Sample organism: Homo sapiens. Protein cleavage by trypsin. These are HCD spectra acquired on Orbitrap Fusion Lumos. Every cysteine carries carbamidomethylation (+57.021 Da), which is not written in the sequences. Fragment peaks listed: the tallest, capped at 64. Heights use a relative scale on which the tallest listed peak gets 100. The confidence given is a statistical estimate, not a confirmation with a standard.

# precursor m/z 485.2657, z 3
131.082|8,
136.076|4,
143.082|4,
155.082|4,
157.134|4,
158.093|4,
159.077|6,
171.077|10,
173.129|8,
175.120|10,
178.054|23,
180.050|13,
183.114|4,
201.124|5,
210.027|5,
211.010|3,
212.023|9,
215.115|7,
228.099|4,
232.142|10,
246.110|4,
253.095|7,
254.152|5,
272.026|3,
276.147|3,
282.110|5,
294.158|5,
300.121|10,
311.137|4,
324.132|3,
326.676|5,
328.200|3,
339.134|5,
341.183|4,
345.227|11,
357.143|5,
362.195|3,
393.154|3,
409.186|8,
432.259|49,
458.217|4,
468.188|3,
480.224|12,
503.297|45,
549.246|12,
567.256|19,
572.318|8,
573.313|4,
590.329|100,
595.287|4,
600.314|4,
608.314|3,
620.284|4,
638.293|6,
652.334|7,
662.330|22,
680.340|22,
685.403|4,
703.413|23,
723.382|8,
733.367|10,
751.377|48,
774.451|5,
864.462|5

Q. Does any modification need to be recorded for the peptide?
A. Yes, this peptide carries deamidation on N4.

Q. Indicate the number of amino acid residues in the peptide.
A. Length: 15 residues.

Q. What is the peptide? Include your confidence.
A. GVHN(deam)ASLALSASIGR (confidence 0.99)

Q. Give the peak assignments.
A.
131.082	int. AS-CO
158.093	y1-NH3
159.077	int. AS
173.129	int. SL-CO
175.120	y1
183.114	int. SL-H2O
201.124	int. SL
215.115	y2-NH3
228.099	int. SAS-H2O
232.142	y2
246.110	int. SAS
253.095	int. HN(deam)
276.147	b3-H2O
294.158	b3
324.132	int. HN(deam)A
328.200	y3-NH3
345.227	y3
409.186	b4
432.259	y4
480.224	b5
503.297	y5
549.246	b6-H2O
567.256	b6
572.318	y6-H2O
590.329	y6
662.330	b7-H2O
680.340	b7
685.403	y7-H2O
703.413	y7
723.382	a8
733.367	b8-H2O
751.377	b8
774.451	y8
864.462	b9

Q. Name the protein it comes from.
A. Laminin subunit alpha-5 (LAMA5, O15230), residues 2704 to 2718.